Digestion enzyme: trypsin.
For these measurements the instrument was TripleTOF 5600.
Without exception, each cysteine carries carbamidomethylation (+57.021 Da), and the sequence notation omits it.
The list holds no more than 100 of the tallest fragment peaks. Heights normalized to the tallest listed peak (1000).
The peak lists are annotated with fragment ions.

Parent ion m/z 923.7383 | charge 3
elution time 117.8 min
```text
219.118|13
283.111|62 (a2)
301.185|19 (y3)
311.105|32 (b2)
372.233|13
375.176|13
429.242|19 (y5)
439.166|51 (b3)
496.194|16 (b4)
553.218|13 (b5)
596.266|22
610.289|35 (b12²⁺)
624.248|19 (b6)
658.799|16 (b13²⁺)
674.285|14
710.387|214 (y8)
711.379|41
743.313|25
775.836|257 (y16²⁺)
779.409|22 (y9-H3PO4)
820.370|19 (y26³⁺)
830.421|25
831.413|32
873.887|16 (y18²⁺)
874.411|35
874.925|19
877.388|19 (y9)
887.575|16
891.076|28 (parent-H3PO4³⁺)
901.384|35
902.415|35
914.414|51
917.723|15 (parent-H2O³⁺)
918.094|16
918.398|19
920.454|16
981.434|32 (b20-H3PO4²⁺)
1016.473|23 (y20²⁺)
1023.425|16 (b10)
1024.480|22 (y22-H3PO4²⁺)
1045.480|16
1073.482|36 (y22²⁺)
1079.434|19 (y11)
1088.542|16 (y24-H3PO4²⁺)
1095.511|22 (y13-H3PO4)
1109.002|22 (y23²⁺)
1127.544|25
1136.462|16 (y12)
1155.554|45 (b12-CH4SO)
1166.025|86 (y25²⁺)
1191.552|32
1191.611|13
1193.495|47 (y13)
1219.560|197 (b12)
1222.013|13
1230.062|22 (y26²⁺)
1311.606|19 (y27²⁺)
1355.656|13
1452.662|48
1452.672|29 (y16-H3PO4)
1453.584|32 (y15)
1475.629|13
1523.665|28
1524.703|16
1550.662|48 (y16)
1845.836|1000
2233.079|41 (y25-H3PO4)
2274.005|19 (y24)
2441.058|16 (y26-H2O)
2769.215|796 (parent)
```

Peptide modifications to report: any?
Yes. The peptide carries the following: oxidation on M1 and phosphorylation on S20.

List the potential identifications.
M(+15.99)YQGGAGGERPVPPYGGSDS(+79.97)PPSGAGPK, secure, 98%